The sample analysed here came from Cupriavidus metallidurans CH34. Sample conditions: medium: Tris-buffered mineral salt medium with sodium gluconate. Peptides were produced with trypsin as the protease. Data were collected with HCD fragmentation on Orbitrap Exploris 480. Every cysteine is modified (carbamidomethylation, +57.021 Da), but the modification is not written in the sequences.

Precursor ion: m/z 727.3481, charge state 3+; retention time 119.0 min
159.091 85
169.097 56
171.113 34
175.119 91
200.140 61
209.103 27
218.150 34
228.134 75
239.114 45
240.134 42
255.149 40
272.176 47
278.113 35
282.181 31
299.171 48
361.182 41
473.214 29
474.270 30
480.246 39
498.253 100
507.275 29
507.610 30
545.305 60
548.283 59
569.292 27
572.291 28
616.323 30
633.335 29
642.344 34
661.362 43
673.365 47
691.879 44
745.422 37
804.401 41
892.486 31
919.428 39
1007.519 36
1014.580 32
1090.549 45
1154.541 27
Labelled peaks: 175.119 y1 +R; 361.182 y3 +AD; 474.270 y4 +L; 545.305 y5 +A; 673.365 y6 +Q; 804.401 y7 +M; 919.428 y8 +D; 228.134 b2 +NL; 299.171 b3 +A; 745.422 b7; 200.140 a2
Proposed peptide: NLALGYLADSGDADMQALADR (secure, 99%)
PTMs: none
Formula: C91H146N26O34S
Calculated mass: 2179.0215 Da
Precursor mass error: +0.4 ppm
Explained intensity: 33%
Bond coverage: 10 of 20
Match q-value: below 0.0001
Source protein: Aminopeptidase N (pepN, Q1LQ14)
Taxon: Cupriavidus metallidurans
Order not fixed by the main ion series: N1-L2, L4-L7, A8-A13, A19-D20